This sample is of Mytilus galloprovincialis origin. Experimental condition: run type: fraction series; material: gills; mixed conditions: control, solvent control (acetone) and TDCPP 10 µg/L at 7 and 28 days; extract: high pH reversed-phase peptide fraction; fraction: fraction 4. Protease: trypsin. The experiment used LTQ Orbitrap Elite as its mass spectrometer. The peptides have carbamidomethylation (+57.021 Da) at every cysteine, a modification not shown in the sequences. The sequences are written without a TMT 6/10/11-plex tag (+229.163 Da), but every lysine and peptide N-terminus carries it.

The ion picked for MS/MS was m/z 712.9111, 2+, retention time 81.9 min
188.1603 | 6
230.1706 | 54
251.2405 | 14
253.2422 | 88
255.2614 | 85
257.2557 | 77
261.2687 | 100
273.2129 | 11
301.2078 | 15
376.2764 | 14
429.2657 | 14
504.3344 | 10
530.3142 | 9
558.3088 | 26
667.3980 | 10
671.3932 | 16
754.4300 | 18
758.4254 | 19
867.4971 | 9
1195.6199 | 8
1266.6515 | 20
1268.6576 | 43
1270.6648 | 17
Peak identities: y1 (376.2764), y2 (504.3344), y3 (667.3980), y4 (754.4300), b1 (301.2078), b2 (429.2657), b3 (558.3088), b4 (671.3932), b5 (758.4254), a1 (273.2129), a3 (530.3142), tag ion (230.1706)
Best candidate: AQELSYQK
ID confidence: secure, 99%
Modifications: only the fixed ones | Chemical formula: C58[13C]8H107N13[15N]2O19 | Theoretical neutral mass: 1423.8077 Da | Bond coverage: 7 of 7 | Protein's organism: Mytilus galloprovincialis | Precursor neutral mass: 1423.808 Da